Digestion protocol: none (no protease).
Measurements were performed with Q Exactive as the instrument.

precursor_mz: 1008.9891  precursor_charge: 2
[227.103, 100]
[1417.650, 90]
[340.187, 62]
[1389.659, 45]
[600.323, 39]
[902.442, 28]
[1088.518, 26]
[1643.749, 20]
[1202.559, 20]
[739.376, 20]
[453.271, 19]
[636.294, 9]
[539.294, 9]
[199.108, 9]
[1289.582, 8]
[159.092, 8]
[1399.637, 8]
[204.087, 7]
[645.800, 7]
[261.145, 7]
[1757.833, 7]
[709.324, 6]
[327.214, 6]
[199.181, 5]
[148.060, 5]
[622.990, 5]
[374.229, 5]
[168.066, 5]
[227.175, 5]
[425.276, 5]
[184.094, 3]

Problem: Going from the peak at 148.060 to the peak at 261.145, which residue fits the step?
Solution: It works out to 113.085, which fits leucine or isoleucine (L/I) (residue mass 113.084).

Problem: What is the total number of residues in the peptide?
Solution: 17 residues in total.

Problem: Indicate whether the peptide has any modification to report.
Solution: Modifications to report: none.

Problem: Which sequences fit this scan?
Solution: LGRPDAEYWNSQPEILE
Confidence: almost certain, 99%

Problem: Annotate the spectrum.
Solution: 227.103 (internal-PE); 1417.650 (b12); 340.187 (internal-PEI); 1389.659 (a12); 600.323 (y5); 902.442 (b8); 1088.518 (b9); 1643.749 (b14); 1202.559 (b10); 739.376 (b7); 453.271 (internal-PEIL); 636.294 (b11-18^2); 539.294 (b5); 199.108 (internal-PE-28); 1289.582 (b11); 159.092 (imm(W)); 1399.637 (b12-18); 261.145 (y2); 709.324 (b12^2); 327.214 (b3); 199.181 (internal-IL-28); 148.060 (y1); 374.229 (y3); 227.175 (internal-IL)

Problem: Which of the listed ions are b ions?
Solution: b3, b5, b7, b8, b9, b10, b11, b12 and b14.

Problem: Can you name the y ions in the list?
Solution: y1, y2, y3 and y5.

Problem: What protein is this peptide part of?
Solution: H-2 class II histocompatibility antigen, A-D beta chain (H2-Ab1, P01921, Mus musculus), residues 80 to 96 (other genes whose proteins hold it: 6).

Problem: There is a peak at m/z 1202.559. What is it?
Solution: The peak at m/z 1202.559 is assigned to b10, which represents the first 10 residues (LGRPDAEYWN), charge 1+.